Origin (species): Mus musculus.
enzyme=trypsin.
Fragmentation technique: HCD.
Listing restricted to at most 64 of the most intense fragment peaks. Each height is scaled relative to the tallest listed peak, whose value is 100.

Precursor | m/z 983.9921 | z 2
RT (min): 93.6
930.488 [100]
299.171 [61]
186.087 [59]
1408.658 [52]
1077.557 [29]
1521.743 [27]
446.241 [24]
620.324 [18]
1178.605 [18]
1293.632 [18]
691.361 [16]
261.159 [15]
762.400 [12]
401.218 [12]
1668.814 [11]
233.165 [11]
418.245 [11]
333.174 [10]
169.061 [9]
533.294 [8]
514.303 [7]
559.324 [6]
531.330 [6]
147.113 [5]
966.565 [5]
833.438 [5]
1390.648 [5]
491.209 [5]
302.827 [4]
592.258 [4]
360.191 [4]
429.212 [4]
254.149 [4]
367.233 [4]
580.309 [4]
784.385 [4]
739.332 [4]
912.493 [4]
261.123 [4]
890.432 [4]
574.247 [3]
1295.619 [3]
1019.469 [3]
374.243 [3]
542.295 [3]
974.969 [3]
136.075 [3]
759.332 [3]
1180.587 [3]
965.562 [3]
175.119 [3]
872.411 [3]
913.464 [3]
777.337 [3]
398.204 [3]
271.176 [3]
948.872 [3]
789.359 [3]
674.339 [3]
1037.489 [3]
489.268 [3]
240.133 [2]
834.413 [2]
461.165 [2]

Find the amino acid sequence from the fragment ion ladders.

The precursor's neutral mass is 1965.970 Da, given m/z 983.9921 and charge 2+.

y ladder, starting at 19.018 for water plus a proton, read from the C-terminus:
y1 147.113: +128.095 = K
y? 333.174: +186.061 = a gap that fits W, or A + D, or E + G (order open)
y? 533.294: +200.120 = a gap that fits L/I + S, or T + V (order open)
y? 620.324: +87.030 = S
y? 691.361: +71.037 = A
y? 762.400: +71.039 = A
y? 833.438: +71.038 = A
y? 930.488: +97.050 = P
y? 1077.557: +147.069 = F
y? 1178.605: +101.048 = T
y? 1293.632: +115.027 = D
y? 1408.658: +115.026 = D
y? 1668.814: +260.156 = a gap that fits F + L/I (order open)
Remainder from the last y ion to MH+: 298.16 = a gap that this step does not resolve

b ions in order from the N-terminus, measured from a proton (1.007):
b2 186.087: +185.080 = a gap that fits A + N, or G + Q (order open)
b3 299.171: +113.084 = L/I
b4 446.241: +147.070 = F
b5 559.324: +113.083 = L/I
b? 890.432: +331.108 = a gap that this step does not resolve
b? 1037.489: +147.057 = F

Result: <gap 185.080>LFLDDTFPAAAS<gap 200.120><gap 186.061>K, incomplete where a mass is shown. Mass does not tell L from I, so L stands for either.

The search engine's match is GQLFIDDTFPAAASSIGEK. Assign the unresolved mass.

GQ accounts for the 185.080 gap (calc. 185.080).
SI accounts for the 200.120 gap (calc. 200.116).
GE accounts for the 186.061 gap (calc. 186.064).
Its calculated mass is 1965.968 Da, and the precursor gives 1965.970.

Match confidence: firm
Ions assigned:
147.113	y1
333.174	y3
533.294	y5
620.324	y6
691.361	y7
762.400	y8
833.438	y9
930.488	y10
1077.557	y11
1178.605	y12
1293.632	y13
1408.658	y14
1668.814	y16
186.087	b2
299.171	b3
446.241	b4
559.324	b5
890.432	b8
1037.489	b9
913.464	y10-NH3
1390.648	y14-H2O
169.061	b2-NH3
429.212	b4-NH3
542.295	b5-NH3
872.411	b8-H2O
271.176	a3
418.245	a4
531.330	a5
233.165	internal LF-CO
240.133	internal PAA
261.159	internal LF
374.243	internal LFI
398.204	internal PAAAS
489.268	internal LFID